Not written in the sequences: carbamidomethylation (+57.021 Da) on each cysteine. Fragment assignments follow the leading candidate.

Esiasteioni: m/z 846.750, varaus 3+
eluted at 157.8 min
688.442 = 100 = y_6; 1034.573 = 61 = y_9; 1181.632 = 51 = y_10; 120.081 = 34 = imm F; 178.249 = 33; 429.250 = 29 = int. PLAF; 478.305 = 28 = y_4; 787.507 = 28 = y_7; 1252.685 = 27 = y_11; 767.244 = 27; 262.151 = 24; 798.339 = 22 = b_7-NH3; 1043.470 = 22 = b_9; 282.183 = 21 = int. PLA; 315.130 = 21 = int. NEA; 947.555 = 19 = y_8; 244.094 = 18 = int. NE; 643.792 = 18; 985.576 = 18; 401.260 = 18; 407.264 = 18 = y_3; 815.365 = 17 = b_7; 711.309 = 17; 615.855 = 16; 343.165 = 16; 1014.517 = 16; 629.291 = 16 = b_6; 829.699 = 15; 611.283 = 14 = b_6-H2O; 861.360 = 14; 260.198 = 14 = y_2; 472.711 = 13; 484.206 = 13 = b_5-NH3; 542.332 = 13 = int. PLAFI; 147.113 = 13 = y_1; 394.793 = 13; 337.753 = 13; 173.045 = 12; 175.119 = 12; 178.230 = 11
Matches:
  QSDVAQWEVNEAFSCVPLAFIK | 99%
Modified residues: only the fixed ones | Formula: C115H172N28O35S | Theoretical neutral mass: 2537.2261 Da | Share of listed intensity explained: 66% | Cleavages seen: 13 of 21 | Organism: Caenorhabditis elegans | Residues the ladder does not order: Q1-Q6, E8-V9, N10-E11, P17-L18

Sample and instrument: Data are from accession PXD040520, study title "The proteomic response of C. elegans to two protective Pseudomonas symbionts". Source organism: Caenorhabditis elegans. Recorded for this sample: material: whole body; genotype: wild type; treatment: Escherichia coli OP50 (control); time: 12 h post L4 (young adult); medium: peptone-free medium plates. Proteolysis was carried out with trypsin. Which instrument and fragmentation? Orbitrap Fusion Lumos and HCD.